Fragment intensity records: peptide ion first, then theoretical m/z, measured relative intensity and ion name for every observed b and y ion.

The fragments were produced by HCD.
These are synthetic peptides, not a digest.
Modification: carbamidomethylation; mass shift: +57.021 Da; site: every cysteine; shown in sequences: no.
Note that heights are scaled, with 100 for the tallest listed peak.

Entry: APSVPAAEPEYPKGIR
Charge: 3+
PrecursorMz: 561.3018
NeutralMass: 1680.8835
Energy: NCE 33
ProductMz  intensity  ion
959.531    100        y8
664.354    99         y12++
175.119    96         y1
169.097    50         b2
480.269    49         y8++
256.129    35         b3
570.372    27         y5
615.828    16         y11++
733.436    15         y6
1088.573   14         y9
1159.611   14         y10
355.198    12         b4
580.309    10         y10++
367.221    9          y6++
713.888    9          y13++
285.690    7          y5++
1230.648   6          y11
473.319    5          y4

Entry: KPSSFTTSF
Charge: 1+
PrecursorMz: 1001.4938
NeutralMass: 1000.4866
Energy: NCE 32
ProductMz  intensity  ion
648.335    100        b6
547.287    98         b5
226.155    86         b2
749.383    82         b7
836.415    73         b8
873.399    69         y8
400.219    35         b4
253.118    29         y2
313.187    27         b3
354.166    17         y3

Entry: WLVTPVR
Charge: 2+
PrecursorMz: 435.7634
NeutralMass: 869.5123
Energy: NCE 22
ProductMz  intensity  ion
571.356    100        y5
300.171    35         b2
472.288    30         y4
684.440    21         y6
371.240    11         y3
399.239    5          b3
175.119    2          y1
500.287    1          b4

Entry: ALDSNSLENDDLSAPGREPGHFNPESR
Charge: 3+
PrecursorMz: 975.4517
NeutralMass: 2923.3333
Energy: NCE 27
ProductMz  intensity  ion
740.358    100        y13++
1112.504   82         y20++
1169.533   57         y10
1047.983   55         y19++
1169.046   45         y21++
1212.562   45         y22++
875.935    34         y16++
933.448    34         y17++
819.393    32         y15++
1370.613   32         y25++
185.128    30         b2
775.877    30         y14++
300.155    25         b3
1269.584   23         y23++
990.962    20         y18++
262.151    18         y2
991.458    18         b19++
588.262    16         b6
1313.100   16         y24++
520.749    14         y9++
387.187    11         b4
1040.491   11         y9
488.246    7          y4
501.230    7          b5
602.289    7          y5
691.832    7          y12++
749.358    7          y6
175.119    5          y1
701.346    5          b7
830.389    5          b8
1059.459   5          b10
1332.102   5          b25++
585.270    2          y10++
943.438    2          y8
944.432    2          b9
1174.486   2          b11
1445.639   2          b14

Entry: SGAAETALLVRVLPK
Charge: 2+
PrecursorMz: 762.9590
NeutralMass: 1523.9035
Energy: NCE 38
ProductMz  intensity  ion
216.098    100        b3
244.166    81         y2
1109.740   66         y10
1008.693   53         y9
937.656    48         y8
824.572    43         y7
145.061    34         b2
1238.783   32         y11
287.135    28         b4
711.488    26         y6
147.113    19         y1
1281.753   18         b13
612.419    17         y5
1069.600   16         b11
1168.668   13         b12
1309.820   11         y12
416.178    10         b5
357.250    7          y3
588.262    6          b7
701.346    6          b8
517.225    5          b6
535.304    4          b11++
456.318    3          y4
469.331    2          y8++
555.374    2          y10++
814.430    2          b9
913.499    1          b10

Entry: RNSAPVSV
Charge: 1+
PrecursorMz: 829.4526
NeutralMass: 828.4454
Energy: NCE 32
ProductMz  intensity  ion
401.239    100        y4
712.374    48         b7
429.220    46         b4
358.183    37         b3
271.151    26         b2
625.342    23         b6
472.277    10         y5
205.118    9          y2
304.187    4          y3